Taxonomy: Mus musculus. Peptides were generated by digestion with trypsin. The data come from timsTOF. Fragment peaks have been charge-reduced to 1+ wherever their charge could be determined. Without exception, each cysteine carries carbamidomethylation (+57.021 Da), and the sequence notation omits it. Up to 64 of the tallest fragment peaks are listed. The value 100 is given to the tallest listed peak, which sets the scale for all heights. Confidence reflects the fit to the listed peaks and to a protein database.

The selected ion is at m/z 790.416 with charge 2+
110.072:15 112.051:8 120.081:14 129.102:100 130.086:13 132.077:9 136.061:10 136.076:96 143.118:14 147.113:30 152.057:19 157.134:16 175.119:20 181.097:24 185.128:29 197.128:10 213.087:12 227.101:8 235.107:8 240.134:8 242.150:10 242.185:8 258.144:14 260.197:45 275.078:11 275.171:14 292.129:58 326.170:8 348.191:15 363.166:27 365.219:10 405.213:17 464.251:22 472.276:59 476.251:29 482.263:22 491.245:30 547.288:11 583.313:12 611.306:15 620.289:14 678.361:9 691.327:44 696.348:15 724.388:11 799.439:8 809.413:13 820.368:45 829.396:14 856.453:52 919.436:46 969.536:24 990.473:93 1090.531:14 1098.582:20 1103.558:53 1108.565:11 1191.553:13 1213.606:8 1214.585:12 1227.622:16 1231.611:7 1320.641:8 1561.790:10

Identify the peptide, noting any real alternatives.
[-17.0265]-QLKEELGAQQPDLK
Probability: 90%

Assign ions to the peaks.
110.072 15 unassigned
112.051 8 unassigned
120.081 14 unassigned
129.102 100 y1-H2O
130.086 13 y1-NH3
132.077 9 unassigned
136.061 10 unassigned
136.076 96 unassigned
143.118 14 unassigned
147.113 30 y1
152.057 19 unassigned
157.134 16 unassigned
175.119 20 unassigned
181.097 24 unassigned
185.128 29 unassigned
197.128 10 a2
213.087 12 unassigned
227.101 8 unassigned
235.107 8 unassigned
240.134 8 unassigned
242.150 10 LGA internal
242.185 8 y2-H2O
258.144 14 unassigned
260.197 45 y2
275.078 11 unassigned
275.171 14 unassigned
292.129 58 unassigned
326.170 8 PDL internal
348.191 15 unassigned
363.166 27 unassigned
365.219 10 unassigned
405.213 17 unassigned
464.251 22 b4-H2O
472.276 59 y4
476.251 29 unassigned
482.263 22 b4
491.245 30 unassigned
547.288 11 unassigned
583.313 12 y5-NH3
611.306 15 b5
620.289 14 unassigned
678.361 9 y12^2
691.327 44 unassigned
696.348 15 unassigned
724.388 11 b6
799.439 8 y7
809.413 13 unassigned
820.368 45 unassigned
829.396 14 unassigned
856.453 52 y8
919.436 46 unassigned
969.536 24 y9
990.473 93 unassigned
1090.531 14 unassigned
1098.582 20 y10
1103.558 53 unassigned
1108.565 11 b10
1191.553 13 unassigned
1213.606 8 unassigned
1214.585 12 unassigned
1227.622 16 y11
1231.611 7 unassigned
1320.641 8 b12
1561.790 10 unassigned

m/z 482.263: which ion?
The ion at m/z 482.263 is b4, corresponding to the first 4 residues (QLKE), charge 1+.

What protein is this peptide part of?
Sepiapterin reductase (Spr, Q64105), residues 50 to 63.

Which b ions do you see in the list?
b4, b5, b6, b10 and b12.

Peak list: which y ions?
y1, y2, y4, y7, y8, y9, y10, y11 and y12.